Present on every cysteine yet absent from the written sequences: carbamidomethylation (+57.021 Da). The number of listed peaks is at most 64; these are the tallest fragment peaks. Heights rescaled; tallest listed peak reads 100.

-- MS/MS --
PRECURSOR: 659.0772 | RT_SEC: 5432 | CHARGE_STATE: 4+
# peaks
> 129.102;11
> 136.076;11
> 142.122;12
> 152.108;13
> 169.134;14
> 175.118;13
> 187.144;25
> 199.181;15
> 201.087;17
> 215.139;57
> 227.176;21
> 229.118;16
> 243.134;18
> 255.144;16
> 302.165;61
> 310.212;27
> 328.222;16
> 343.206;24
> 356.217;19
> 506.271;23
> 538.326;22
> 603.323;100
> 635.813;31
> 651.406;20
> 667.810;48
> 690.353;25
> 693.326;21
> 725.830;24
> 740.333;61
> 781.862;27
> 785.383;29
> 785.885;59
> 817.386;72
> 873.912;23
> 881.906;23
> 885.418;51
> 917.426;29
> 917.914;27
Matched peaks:
175.118	y1
343.206	y3
506.271	y4
603.323	y5
302.165	y5²⁺
690.353	y6
667.810	y11²⁺
781.862	y13²⁺
817.386	y14²⁺
881.906	y15²⁺
917.426	y16²⁺
215.139	b2
328.222	b3
255.144	y2-NH3
635.813	y11-CH4SO²⁺
785.383	y14-CH4SO²⁺
885.418	y16-CH4SO²⁺
310.212	b3-H2O
651.406	b6-H2O
187.144	a2
199.181	int. IL-CO
201.087	int. AE
227.176	int. IL
229.118	int. EV
243.134	int. LE
356.217	int. ILE
136.076	imm Y
917.914	y16²⁺ isotope
Proposed peptide: LTILEVMAEAIDRPDEM[Oxidation]SPYAPR [0.99]
Elemental formula: C114H185N29O38S2; Calculated mass: 2632.2877 Da; Mass error: -3.0 ppm; Matched intensity: 77%; Protein's organism: Mycobacterium tuberculosis; Precursor neutral mass: 2632.280 Da

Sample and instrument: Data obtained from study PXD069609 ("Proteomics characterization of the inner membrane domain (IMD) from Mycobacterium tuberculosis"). This one is from Mycobacterium tuberculosis TBR27. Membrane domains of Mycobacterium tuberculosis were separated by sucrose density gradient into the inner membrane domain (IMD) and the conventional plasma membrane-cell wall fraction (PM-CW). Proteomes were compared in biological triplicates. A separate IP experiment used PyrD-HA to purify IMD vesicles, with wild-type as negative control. Experimental condition: material: inner membrane domain fraction; medium: Middlebrook 7H9 with OADC. Peptides were generated by digestion with trypsin. Measured on Q Exactive.